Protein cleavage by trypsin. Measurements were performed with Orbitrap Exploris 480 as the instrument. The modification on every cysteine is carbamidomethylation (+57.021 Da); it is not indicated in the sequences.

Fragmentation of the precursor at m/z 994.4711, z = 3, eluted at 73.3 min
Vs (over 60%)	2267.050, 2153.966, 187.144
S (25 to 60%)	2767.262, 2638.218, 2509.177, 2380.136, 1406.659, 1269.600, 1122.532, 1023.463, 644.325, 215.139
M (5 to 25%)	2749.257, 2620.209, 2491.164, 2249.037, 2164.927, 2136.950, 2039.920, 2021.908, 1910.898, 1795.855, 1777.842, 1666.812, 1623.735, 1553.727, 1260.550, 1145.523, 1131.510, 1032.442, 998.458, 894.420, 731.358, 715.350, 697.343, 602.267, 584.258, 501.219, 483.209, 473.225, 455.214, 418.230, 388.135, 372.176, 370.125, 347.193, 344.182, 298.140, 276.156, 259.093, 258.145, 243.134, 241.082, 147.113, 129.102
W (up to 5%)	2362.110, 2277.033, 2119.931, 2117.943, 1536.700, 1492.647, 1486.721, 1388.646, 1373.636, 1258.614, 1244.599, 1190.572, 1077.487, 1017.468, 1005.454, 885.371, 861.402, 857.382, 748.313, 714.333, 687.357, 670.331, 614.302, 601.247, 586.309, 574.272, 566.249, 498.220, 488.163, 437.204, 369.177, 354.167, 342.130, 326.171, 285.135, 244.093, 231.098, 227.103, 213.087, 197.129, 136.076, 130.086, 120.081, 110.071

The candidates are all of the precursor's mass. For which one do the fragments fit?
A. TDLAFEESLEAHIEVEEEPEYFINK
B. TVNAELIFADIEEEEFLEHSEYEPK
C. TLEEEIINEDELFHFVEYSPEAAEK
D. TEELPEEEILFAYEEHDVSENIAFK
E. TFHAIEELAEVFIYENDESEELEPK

Best fit: C
Matched fragment ions of the b and y series: 1 for A, 3 for B, 28 for C, 4 for D and 1 for E.

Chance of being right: 99%
Interpreted peaks: y1 147.113 | y2 276.156 | y3 347.193 | y4 418.230 | y6 644.325 | y7 731.358 | y8 894.420 | y9 1023.463 | y10 1122.532 | y11 1269.600 | y12 1406.659 | y13 1553.727 | y14 1666.812 | y15 1795.855 | y17 2039.920 | y18 2153.966 | y18(2+) 1077.487 | y19 2267.050 | y20 2380.136 | y20(2+) 1190.572 | y21 2509.177 | y22 2638.218 | y23 2767.262 | b2 215.139 | b3 344.182 | b4 473.225 | b5 602.267 | b6 715.350 | y1-H2O 129.102 | y1-NH3 130.086 | y2-H2O 258.145 | y7-NH3 714.333 | y9-H2O 1005.454 | y12-H2O 1388.646 | y13-NH3 1536.700 | y15-H2O 1777.842 | y17-H2O 2021.908 | y18-NH3 2136.950 | y19-H2O 2249.037 | y20-H2O 2362.110 | y21-H2O 2491.164 | y22-H2O 2620.209 | y23-H2O 2749.257 | b2-H2O 197.129 | b3-H2O 326.171 | b4-H2O 455.214 | b5-H2O 584.258 | b6-H2O 697.343 | a2 187.144 | a5 574.272 | a6 687.357 | int. PE 227.103 | int. EE-CO 231.098 | int. EE-H2O 241.082 | int. LE 243.134 | int. NE 244.093 | int. EE 259.093 | int. FH 285.135 | int. PEA 298.140 | int. LEE-H2O 354.167 | int. PEAA 369.177 | int. EEE-H2O 370.125 | int. LEE 372.176 | int. EEE 388.135 | int. NEDE 488.163 | int. PEAAE 498.220 | int. LEEE 501.219 | H immonium 110.071 | F immonium 120.081 | Y immonium 136.076